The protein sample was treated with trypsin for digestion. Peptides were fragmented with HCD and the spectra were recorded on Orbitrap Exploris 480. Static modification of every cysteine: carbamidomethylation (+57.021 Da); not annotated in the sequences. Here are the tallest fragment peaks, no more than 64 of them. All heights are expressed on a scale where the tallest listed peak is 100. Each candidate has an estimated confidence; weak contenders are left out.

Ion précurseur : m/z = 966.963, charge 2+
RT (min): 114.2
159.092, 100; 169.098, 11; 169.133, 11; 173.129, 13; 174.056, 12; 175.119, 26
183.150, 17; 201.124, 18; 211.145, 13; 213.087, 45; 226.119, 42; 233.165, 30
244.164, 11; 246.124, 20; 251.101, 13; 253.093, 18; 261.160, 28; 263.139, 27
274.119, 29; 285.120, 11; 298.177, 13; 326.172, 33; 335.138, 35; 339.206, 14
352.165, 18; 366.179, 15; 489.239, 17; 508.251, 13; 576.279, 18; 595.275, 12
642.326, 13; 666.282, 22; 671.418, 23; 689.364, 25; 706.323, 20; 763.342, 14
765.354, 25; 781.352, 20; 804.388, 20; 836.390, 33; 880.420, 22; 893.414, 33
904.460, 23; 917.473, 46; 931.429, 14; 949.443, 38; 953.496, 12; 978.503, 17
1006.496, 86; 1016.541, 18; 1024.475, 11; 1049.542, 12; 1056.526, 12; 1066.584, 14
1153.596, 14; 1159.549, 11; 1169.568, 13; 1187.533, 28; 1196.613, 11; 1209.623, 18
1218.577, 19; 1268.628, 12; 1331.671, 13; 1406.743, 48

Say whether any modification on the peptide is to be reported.
The answer is no.

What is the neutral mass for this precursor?
Result 1931.911 Da; calc: (m/z − 1.00728) × 2.

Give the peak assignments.
y2 +WF: 352.17
b7: 666.28
b8 +V: 765.35
b9 +A: 836.39
b10 +G: 893.41
b11 +L: 1006.50
b13 +PD: 1218.58
b14 +I: 1331.67
a11: 978.50
int LPD: 326.17
int AGLP: 339.21
int PDIY: 489.24
immonium W: 159.09

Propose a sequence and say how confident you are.
1. AVGHDGEVAGLPDIYSWF: 99%

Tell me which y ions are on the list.
y2.